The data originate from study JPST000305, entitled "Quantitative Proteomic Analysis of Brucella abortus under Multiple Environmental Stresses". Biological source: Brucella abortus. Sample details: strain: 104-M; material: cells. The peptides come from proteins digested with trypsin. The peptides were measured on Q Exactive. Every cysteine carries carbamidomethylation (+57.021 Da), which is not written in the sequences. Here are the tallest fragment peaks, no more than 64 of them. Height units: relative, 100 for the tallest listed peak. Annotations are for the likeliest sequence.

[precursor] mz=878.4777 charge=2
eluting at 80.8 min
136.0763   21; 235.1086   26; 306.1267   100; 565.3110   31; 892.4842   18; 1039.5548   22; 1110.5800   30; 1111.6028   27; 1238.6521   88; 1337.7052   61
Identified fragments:
m/z 565.3110: y5
m/z 892.4842: y8
m/z 1039.5548: y9
m/z 1110.5800: y10
m/z 1238.6521: y12
m/z 1337.7052: y13
m/z 235.1086: b2
m/z 136.0763: imm(Y)
Match: YAAIVGAAFVIDGGIYR, 0.90
Molecular formula: C83H126N20O22
Error: +3.0 ppm
Source protein: 6,7-dimethyl-8-ribityllumazine synthase 2 (ribH2, P61711)
Protein's organism: Brucella abortus
Measured neutral mass: 1754.941 Da
Order not fixed by the main ion series: Y1-A2, A3-I4, G6-A7, V10-D12, G13-R17